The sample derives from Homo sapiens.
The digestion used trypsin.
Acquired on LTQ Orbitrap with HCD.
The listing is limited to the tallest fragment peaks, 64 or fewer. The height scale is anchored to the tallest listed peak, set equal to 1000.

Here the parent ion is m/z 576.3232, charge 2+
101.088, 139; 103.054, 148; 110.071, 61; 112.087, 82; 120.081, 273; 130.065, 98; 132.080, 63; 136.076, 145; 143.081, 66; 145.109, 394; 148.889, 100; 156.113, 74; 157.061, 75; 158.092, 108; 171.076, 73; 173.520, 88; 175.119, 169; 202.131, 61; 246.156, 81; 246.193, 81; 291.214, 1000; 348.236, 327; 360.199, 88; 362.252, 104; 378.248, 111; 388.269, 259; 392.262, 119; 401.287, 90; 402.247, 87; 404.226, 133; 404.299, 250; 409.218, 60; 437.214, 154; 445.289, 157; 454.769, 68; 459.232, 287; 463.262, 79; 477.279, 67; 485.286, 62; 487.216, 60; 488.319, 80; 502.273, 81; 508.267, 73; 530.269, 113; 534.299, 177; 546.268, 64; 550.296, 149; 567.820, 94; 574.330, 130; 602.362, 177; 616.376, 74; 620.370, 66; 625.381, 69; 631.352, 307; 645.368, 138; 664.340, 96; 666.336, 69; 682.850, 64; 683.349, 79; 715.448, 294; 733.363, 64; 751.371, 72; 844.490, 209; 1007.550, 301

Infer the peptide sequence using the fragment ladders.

The precursor's neutral mass is 1150.632 Da, given m/z 576.3232 and charge 2+.

y ladder, starting at 19.018 for water plus a proton, read from the C-terminus:
y1 175.119: +156.101 = R
y3 401.287: +226.168 = a gap consistent with L/I + L/I
y4 488.319: +87.032 = S
y5 602.362: +114.043 = N
y6 715.448: +113.086 = L/I
y7 844.490: +129.042 = E
From the last y ion up to MH+: 307.15 = Y with the terminal +144.10

We read the b series from the N-terminus, starting from a proton (1.007):
b2 437.214: +436.207 = a mass that would fit E + Y, after taking off the terminal +144.10
b3 550.296: +113.082 = L/I
b4 664.340: +114.044 = N
b5 751.371: +87.031 = S
Going from the last b ion to the whole peptide (MH+ minus water): 382.26 = an open gap

These singly charged ions give only part of the sequence: [iTRAQ4plex]-YELNS<226.168>R. Leu and Ile weigh the same, so both are written L.

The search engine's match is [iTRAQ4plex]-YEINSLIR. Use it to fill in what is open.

Gap 226.168 -> LI (226.168)
Whole peptide: calculated 1150.647 Da, measured 1150.632.

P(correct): 0.90
Marked peaks: R-NH3 immonium = 112.087; Y immonium = 136.076; whole tag = 145.109; y1-NH3 = 158.092; y1 = 175.119; y3 = 401.287; a2 = 409.218; b2 = 437.214; y4 = 488.319; b3 = 550.296; precursor-NH3 2+ = 567.820; y5 = 602.362; b4 = 664.340; y6 = 715.448; b5-H2O = 733.363; b5 = 751.371; y7 = 844.490